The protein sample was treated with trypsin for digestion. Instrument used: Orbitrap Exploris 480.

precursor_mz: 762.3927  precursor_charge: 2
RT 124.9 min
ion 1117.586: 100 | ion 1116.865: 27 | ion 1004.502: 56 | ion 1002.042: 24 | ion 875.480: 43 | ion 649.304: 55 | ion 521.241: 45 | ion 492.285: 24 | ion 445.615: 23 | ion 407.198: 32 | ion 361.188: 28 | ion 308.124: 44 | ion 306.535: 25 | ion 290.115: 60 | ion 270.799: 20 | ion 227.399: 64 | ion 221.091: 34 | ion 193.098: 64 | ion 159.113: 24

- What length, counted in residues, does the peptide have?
  Peptide length = 13 residues.

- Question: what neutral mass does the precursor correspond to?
  1522.771 Da, obtained as 2 × (m/z − 1.00728).

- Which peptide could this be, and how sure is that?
    GYSVLEIIQNMEK | confident

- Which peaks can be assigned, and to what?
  [(1117.586, "b10"), (193.098, "a2"), (290.115, "b3-H2O"), (1004.502, "y8"), (649.304, "y5"), (521.241, "y4"), (308.124, "b3"), (875.480, "b8"), (221.091, "b2"), (407.198, "b4")]

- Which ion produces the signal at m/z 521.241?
  m/z 521.241 is due to y4, that is, the last 4 residues (NMEK), charge 1+.